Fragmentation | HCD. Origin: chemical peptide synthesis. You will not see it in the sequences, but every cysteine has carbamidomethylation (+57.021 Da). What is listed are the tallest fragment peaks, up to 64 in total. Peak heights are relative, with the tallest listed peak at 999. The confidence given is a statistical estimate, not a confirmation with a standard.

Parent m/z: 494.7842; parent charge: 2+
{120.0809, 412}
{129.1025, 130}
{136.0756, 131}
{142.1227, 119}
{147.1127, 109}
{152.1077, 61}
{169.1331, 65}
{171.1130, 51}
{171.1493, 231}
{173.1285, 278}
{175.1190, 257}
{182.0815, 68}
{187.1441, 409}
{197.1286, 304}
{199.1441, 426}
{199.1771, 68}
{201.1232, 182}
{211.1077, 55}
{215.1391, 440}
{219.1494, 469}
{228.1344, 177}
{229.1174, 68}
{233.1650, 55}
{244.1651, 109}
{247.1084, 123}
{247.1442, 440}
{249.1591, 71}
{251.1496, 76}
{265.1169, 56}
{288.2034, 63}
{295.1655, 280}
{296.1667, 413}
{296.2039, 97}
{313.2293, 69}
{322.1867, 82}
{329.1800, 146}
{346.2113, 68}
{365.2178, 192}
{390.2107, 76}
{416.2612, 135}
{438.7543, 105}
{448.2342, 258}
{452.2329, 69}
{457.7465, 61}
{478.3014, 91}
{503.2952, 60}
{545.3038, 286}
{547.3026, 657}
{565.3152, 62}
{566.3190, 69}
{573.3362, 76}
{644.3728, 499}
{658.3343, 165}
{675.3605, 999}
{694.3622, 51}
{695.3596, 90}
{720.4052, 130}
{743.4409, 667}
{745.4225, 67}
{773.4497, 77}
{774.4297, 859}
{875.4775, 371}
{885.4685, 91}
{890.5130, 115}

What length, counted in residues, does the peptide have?
A total of 8 residues.

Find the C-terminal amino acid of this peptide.
Arginine (R)

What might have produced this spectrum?
LTVQVCLR (confidence 0.99)

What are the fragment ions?
mz,ion
175.1190,y1
187.1441,a2
197.1286,b2-H2O
215.1391,b2
288.2034,y2
329.1800,internal TVQ
448.2342,y3
547.3026,y4
658.3343,y5-NH3
675.3605,y5
774.4297,y6
875.4775,y7

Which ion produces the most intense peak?
The identity of the m/z 675.3605 peak is y5: the last 5 residues (QVCLR), charge 1+.

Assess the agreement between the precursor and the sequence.
m/z calculated: 494.7840. Resulting error: +0.3 ppm.

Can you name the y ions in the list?
y1, y2, y3, y4, y5, y6 and y7.